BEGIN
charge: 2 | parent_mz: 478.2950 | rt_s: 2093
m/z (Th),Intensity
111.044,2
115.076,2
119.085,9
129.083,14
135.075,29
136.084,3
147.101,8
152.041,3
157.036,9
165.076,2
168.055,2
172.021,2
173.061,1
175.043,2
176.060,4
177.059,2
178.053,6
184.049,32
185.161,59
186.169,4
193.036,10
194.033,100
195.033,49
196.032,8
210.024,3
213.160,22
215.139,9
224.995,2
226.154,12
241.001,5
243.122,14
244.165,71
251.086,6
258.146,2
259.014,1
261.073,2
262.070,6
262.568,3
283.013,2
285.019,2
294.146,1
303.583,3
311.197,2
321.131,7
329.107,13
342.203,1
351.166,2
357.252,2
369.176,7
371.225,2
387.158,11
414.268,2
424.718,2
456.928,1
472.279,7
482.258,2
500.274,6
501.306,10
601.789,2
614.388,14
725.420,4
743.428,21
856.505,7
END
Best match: VLELSGLPK 0.99
Theoretical neutral mass: 954.5750 Da; Precursor error: +0.5 ppm; Organism: Pyrococcus furiosus
Fragment annotation: 244.165 y2, 357.252 y3, 414.268 y4, 501.306 y5, 614.388 y6, 743.428 y7, 856.505 y8, 213.160 b2, 342.203 b3, 226.154 y2-18, 725.420 y7-18, 258.146 int(LSG)

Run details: The specimen is from Pyrococcus furiosus. Structure-function study of archaeal RNA polymerase and Spt4/5 in Pyrococcus furiosus. Affinity purification-mass spectrometry compared His-tagged RNA polymerase (rpoD-tagged strain) pulldowns with a His-tag-only control strain to identify interacting proteins, four replicates each. Experimental condition: strain: HisOnly; material: His-tag affinity eluate from cell lysate; genotype: plasmid expressing 6xHis-tag only; treatment: pulldown bait: His-tag only (control); time: 12 hours growth; medium: half-strength SME with yeast extract, peptone, pyruvate; setting: 95 °C, anaerobic. Digestion protease: trypsin. Spectra were acquired on Q Exactive HF.